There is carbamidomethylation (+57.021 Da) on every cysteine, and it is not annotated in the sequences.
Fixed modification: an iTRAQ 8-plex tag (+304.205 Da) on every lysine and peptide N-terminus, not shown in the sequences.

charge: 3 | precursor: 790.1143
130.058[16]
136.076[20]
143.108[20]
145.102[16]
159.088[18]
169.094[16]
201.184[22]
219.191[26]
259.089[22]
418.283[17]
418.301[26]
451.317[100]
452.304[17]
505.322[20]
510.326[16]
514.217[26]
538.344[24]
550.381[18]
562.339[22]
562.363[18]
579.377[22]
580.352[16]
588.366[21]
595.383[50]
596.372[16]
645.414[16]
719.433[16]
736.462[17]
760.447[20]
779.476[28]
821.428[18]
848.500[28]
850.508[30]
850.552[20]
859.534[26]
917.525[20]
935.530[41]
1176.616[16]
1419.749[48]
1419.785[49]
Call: LSTIESLQNEVASLQK, probability 0.90
Elemental formula: C89[13C]14H178N26[15N]2O34
Calculated monoisotopic mass: 2367.3471 Da
Intensity explained: 33%
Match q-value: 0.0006
Residues whose order the peaks leave open: T3-E5, L7-E10, V11-L14
Annotated peaks: b1 = 418.301 | y1 = 451.317 | b2 = 505.322 | y2 = 579.377 | b3-H2O = 588.366 | b5 = 848.500 | b6-H2O = 917.525 | b6 = 935.530 | b10 = 1419.749

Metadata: Species of origin: Arachis hypogaea. The sample: run type: fraction series; material: shell; extract: high-pH reversed-phase peptide fraction; itraq channels: mixed treatment conditions. Protease used: trypsin. Analysis was carried out on TripleTOF 5600.